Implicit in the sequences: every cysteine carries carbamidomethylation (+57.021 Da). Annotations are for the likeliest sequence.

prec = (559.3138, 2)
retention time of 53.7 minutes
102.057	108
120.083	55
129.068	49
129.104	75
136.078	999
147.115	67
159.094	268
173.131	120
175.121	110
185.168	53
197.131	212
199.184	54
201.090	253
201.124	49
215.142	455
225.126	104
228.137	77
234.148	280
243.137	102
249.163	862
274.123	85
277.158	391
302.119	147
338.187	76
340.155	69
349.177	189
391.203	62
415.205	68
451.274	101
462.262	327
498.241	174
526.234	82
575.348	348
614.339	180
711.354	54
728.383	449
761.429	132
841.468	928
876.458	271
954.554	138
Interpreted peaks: imm(Y) at 136.078 | y1 at 175.121 | internal LN at 228.137 | a2 at 249.163 | b2 at 277.158 | y2 at 338.187 | internal LNY at 391.203 | y3 at 451.274 | y4 at 614.339 | y5-NH3 at 711.354 | y5 at 728.383 | y6 at 841.468 | y7 at 954.554
Peptide: YLLNYLYR
Confidence in the match: 0.99
Alternative assignments: n/a
Modified residues: none
Molecular formula: C55H80N12O13
Calculated monoisotopic mass: 1116.5968 Da
Precursor mass error: +14.5 ppm
Matched intensity: 51%
Observed mass: 1116.613 Da

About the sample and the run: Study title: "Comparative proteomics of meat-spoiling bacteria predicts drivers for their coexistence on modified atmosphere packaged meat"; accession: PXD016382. Conditions of this sample: material: bacterial cells; medium: meat simulation medium; time: exponential growth phase. The protease used was trypsin. Spectra were recorded on Q Exactive HF-X using HCD fragmentation.